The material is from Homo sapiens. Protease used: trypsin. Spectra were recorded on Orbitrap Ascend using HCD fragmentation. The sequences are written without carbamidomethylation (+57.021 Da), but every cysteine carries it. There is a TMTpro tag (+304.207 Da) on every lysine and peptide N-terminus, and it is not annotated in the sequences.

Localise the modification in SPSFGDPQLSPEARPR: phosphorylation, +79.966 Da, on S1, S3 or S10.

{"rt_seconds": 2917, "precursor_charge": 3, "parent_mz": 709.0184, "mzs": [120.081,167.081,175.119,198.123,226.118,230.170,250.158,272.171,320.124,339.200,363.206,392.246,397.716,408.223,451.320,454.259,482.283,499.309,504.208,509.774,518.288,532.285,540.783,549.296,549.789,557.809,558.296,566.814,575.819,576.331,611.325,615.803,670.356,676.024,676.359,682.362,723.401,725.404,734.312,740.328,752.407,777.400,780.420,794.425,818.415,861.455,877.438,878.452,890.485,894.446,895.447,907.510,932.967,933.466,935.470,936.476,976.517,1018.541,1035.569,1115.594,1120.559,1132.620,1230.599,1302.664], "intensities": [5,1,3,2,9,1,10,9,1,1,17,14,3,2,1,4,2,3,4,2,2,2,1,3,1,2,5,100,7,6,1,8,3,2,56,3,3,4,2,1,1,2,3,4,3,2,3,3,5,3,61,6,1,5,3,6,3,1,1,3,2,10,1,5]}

With the modification at S10, the peptide reads SPSFGDPQLS(+79.97)PEARPR. b3 at 576.331, y10 2+ at 615.803 and b6 at 895.447 can be matched with the modification on S10, but not with it on S3. S10 fits b1 at 392.246, y10 2+ at 615.803 and b6 at 895.447; the alternative, S1, fails to.

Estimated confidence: 99%
Explained peaks: 175.119 (y1) | 272.171 (y2) | 499.309 (y4) | 250.158 (y4 2+) | 725.404 (y6) | 363.206 (y6 2+) | 1230.599 (y10) | 615.803 (y10 2+) | 392.246 (b1) | 576.331 (b3) | 723.401 (b4) | 780.420 (b5) | 895.447 (b6) | 1120.559 (b8) | 482.283 (y4-NH3) | 611.325 (y5-NH3) | 794.425 (y7-H3PO4) | 397.716 (y7-H3PO4 2+) | 907.510 (y8-H3PO4) | 454.259 (y8-H3PO4 2+) | 1035.569 (y9-H3PO4) | 518.288 (y9-H3PO4 2+) | 1132.620 (y10-H3PO4) | 566.814 (y10-H3PO4 2+) | 818.415 (y15-H3PO4 2+) | 877.438 (b6-H2O) | 1302.664 (b10-H3PO4) | 878.452 (b14-H3PO4 2+) | 676.359 (p-H3PO4 3+) | 198.123 (int. PQ-CO) | 226.118 (int. PQ) | 320.124 (int. FGD) | 339.200 (int. PQL) | 504.208 (int. PSFGD) | 120.081 (Imm-F)